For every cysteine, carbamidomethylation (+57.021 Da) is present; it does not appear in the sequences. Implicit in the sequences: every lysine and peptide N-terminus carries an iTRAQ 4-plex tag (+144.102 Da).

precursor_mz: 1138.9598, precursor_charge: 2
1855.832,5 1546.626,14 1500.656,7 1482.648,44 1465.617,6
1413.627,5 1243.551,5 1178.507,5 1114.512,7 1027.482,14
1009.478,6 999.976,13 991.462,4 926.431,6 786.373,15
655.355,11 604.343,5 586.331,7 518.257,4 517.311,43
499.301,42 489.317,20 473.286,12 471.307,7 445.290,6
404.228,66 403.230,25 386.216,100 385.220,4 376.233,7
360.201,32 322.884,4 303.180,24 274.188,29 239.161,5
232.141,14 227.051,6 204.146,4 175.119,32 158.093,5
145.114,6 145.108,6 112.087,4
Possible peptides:
1) SATLSS[Phospho]TESTAS[Phospho]GM[Oxidation]QDEVR (prob. 0.30)
2) SATLSS[Phospho]TES[Phospho]TASGM[Oxidation]QDEVR (prob. 0.25)
3) SATLSS[Phospho]TEST[Phospho]ASGM[Oxidation]QDEVR (prob. 0.15)
4) SATLSST[Phospho]ESTAS[Phospho]GM[Oxidation]QDEVR (prob. 0.10)
Same sequence; the site is what is uncertain.
Marked peaks for the first candidate:
mz,ion
175.119,y1
274.188,y2
403.230,y3
518.257,y4
232.141,b1
303.180,b2
404.228,b3
517.311,b4
604.343,b5
158.093,y1-NH3
385.220,y3-H2O
786.373,y7-CH4SO
1178.507,y11-H3PO4
386.216,b3-H2O
499.301,b4-H2O
586.331,b5-H2O
204.146,a1
376.233,a3
489.317,a4
112.087,R-NH3 immonium
145.108,intact tag

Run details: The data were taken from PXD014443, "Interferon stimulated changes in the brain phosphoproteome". The material is from Mus musculus. Sample conditions: material: primary astrocytes; extract: singly phosphorylated peptides; fraction: 2. For digestion, trypsin was used. The peptides were measured on Q Exactive.